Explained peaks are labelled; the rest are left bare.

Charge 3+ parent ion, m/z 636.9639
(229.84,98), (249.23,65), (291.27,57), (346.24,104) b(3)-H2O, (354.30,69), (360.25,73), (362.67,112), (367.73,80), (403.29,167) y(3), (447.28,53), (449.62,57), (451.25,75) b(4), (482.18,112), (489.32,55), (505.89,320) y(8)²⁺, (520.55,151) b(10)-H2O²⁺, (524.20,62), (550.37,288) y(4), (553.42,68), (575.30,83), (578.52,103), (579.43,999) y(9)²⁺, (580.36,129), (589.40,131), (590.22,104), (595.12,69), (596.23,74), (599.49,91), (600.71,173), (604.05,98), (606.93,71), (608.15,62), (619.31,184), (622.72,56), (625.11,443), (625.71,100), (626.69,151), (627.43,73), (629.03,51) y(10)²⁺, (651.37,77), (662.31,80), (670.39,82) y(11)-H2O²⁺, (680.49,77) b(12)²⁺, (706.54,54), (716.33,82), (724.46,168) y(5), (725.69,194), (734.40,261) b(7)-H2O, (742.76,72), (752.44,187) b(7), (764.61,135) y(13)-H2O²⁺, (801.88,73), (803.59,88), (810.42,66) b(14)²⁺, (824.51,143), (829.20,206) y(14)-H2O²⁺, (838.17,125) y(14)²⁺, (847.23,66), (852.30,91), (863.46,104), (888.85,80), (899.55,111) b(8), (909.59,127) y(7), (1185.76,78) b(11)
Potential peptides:
- FSESTTVFTGQC[Propionamide]FIDR - highly likely, 90%
Mods: propionamide on C12; Calculated monoisotopic mass: 1907.8724 Da; Precursor error: -1.3 ppm; Intensity explained: 46%; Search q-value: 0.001; Protein: Avidin (AVD, P02701); Position in protein: 96-111

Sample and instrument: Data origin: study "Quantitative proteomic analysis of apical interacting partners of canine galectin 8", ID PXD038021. Sample origin: Canis lupus familiaris. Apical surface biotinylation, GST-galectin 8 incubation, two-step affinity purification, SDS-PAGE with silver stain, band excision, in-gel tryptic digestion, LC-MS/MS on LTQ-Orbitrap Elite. Digestion was done with trypsin. How were the spectra acquired? On LTQ Orbitrap Elite, using CID. Fragment tolerance: 0.5 m/z.